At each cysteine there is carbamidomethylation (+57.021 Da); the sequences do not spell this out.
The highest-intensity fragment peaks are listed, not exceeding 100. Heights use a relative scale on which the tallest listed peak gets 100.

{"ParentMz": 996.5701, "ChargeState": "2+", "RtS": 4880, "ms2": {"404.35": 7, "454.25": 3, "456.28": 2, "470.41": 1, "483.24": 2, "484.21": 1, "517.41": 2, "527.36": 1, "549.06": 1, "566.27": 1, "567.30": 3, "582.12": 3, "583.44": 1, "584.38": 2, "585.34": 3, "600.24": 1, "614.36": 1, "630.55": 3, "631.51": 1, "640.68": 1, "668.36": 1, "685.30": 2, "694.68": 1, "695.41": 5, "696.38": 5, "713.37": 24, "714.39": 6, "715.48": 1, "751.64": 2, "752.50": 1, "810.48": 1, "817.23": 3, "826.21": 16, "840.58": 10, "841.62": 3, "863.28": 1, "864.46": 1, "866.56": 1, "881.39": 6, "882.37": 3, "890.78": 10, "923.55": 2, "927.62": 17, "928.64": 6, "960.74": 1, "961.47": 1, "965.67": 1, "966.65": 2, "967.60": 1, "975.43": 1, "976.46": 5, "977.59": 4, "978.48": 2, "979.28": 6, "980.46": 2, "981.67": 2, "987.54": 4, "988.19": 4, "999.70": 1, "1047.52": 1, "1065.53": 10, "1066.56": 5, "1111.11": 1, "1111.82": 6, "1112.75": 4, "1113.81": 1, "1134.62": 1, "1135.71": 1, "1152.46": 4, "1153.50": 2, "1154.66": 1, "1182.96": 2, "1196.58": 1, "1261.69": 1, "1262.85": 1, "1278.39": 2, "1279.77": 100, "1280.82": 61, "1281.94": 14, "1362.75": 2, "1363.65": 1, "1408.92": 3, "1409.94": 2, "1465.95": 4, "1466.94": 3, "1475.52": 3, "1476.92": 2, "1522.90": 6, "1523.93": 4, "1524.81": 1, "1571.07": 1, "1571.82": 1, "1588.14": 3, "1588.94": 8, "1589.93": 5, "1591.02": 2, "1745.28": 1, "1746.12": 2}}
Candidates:
- VIEQGGEPAIASPILIGVTK (prob. 99%)
Modifications: none | Theoretical neutral mass: 1991.1303 Da | Intensity explained: 74% | From protein: DNA-directed RNA polymerase subunit beta' (rpoC, O51349) | Position in protein: 1290-1309 | Stretches of unproven order: V1-I2, P8-A9, I10-A11, P13-I14, G17-K20
Explained peaks: 404.35 is y(4)+, 517.41 is y(5)+, 630.55 is y(6)+, 840.58 is y(8)+, 927.62 is y(9)+, 1111.82 is y(11)+, 1279.77 is y(13)+, 1408.92 is y(14)+, 1465.95 is y(15)+, 1522.90 is y(16)+, 826.21 is y(17)++, 890.78 is y(18)++, 713.37 is b(7)+, 881.39 is b(9)+, 1065.53 is b(11)+, 1588.94 is b(16)+, 567.30 is b(6)-NH3+, 695.41 is b(7)-H2O+, 976.46 is b(10)-H2O+, 966.65 is a(10)+, 987.54 is parent-H2O++, 631.51 is y(6)+ 13C, 714.39 is b(7)+ 13C, 841.62 is y(8)+ 13C, 882.37 is b(9)+ 13C, 928.64 is y(9)+ 13C, 1066.56 is b(11)+ 13C, 1112.75 is y(11)+ 13C, 1280.82 is y(13)+ 13C, 1409.94 is y(14)+ 13C, 1466.94 is y(15)+ 13C, 1523.93 is y(16)+ 13C, 1589.93 is b(16)+ 13C

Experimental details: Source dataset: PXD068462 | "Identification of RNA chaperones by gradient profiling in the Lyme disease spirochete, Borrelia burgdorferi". The sample under study is from Borreliella burgdorferi. Gradient profiling of Borrelia burgdorferi lysate on a glycerol gradient to find RNA-binding proteins that co-sediment with small RNAs and nascent mRNAs. Proteins in each gradient fraction of one lysate were identified by label-free LC-MS/MS; candidate proteins were then tested for RNA chaperone activity in vitro. The sample: run type: fraction series; strain: B31-5A4; material: cell lysate; medium: BSK-II medium; extract: glycerol gradient 10-40% fraction; fraction: fraction 5. The protease used was trypsin. Instrument and fragmentation method: LTQ Orbitrap Velos, CID. MS2 resolution: low (0.5 m/z tolerance).